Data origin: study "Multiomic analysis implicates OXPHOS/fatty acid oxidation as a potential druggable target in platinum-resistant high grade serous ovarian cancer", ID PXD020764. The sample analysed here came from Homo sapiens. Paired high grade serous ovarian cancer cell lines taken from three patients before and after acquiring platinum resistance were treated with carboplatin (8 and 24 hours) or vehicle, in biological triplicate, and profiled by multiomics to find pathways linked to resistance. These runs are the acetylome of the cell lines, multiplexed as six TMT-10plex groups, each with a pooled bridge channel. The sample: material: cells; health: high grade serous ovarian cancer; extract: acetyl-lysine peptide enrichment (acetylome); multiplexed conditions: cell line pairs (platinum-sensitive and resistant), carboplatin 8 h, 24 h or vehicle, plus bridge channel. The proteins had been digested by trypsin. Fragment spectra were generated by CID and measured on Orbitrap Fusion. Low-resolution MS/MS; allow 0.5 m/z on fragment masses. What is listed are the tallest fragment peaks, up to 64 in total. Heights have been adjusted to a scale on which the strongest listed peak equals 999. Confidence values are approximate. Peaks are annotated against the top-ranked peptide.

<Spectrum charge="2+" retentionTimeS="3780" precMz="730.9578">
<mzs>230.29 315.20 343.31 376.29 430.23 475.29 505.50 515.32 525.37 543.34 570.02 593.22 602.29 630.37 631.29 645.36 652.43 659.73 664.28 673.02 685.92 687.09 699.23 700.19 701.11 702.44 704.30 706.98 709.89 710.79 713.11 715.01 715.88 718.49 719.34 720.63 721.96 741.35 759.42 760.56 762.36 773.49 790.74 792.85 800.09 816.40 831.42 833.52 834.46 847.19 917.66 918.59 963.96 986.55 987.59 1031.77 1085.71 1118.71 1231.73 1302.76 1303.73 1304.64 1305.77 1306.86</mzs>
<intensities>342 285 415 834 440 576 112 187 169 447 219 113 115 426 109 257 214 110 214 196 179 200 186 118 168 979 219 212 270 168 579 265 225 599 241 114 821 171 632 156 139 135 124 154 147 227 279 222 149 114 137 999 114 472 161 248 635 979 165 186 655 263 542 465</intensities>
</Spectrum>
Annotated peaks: 918.59 is y6 | 702.44 is y4 | 1118.71 is y8 | 376.29 is y1 | 721.96 is precursor-H2O++ | 1085.71 is b8 | 759.42 is b5 | 475.29 is y2 | 986.55 is b7 | 543.34 is b3 | 430.23 is b2 | 630.37 is b4 | 343.31 is b1 | 315.20 is a1 | 831.42 is y5 | 645.36 is y3 | 816.40 is b6 | 515.32 is a3 | 741.35 is b5-H2O | 525.37 is b3-H2O | 987.59 is b7 isotope | 760.56 is b5 isotope | 631.29 is b4 isotope
Match: (+229.16)-LSLSEGK(+42.01)VK(+229.16) - firm, 99%
Mods: a TMT 6/10/11-plex tag on the N-terminus, acetylation on K7 and a TMT 6/10/11-plex tag on K9
Formula: C60[13C]8H119N13[15N]2O19
Calculated monoisotopic mass: 1459.9016 Da
Bond coverage: 8 of 8
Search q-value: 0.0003
Source protein: Cytokine-like nuclear factor N-PAC (GLYR1, Q49A26)
Protein positions: 129-137